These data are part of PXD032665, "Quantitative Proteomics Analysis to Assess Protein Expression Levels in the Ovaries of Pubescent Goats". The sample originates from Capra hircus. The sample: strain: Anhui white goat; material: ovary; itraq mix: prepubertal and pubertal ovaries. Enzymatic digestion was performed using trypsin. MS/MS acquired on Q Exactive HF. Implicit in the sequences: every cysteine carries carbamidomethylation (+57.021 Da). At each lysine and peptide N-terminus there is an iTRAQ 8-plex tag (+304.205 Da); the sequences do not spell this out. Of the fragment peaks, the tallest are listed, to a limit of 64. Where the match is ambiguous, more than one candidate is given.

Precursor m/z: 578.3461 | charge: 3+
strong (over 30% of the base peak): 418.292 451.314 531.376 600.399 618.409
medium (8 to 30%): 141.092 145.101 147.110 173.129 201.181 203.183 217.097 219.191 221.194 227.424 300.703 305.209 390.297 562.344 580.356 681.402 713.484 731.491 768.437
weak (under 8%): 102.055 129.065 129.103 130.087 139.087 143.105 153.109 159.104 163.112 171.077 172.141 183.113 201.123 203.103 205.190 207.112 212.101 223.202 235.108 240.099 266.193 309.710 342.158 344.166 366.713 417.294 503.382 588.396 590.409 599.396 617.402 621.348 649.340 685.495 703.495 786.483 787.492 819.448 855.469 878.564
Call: IISIFSSTEK (very strong, 99%)
Modified residues: only the fixed ones; Molecular formula: C65[13C]14H133N17[15N]2O23; Calculated mass: 1732.0232 Da; Mass error: -3.9 ppm; Protein match: non-specific serine/threonine protein kinase (PAK2, A0A452F5N3); Species: Capra hircus; Measured neutral mass: 1732.016 Da; Order not shown by the fragments: none
Labelled peaks: 102.055 (imm. E), 173.129 (IS-CO internal), 183.113 (IS-H2O internal), 201.123 (IS internal), 305.209 (cleaved tag), 390.297 (a1), 418.292 (b1), 451.314 (y1), 503.382 (a2), 531.376 (b2), 562.344 (y2-H2O), 580.356 (y2), 590.409 (a3), 600.399 (b3-H2O), 618.409 (b3), 681.402 (y3), 703.495 (a4), 713.484 (b4-H2O), 731.491 (b4), 768.437 (y4), 855.469 (y5), 878.564 (b5)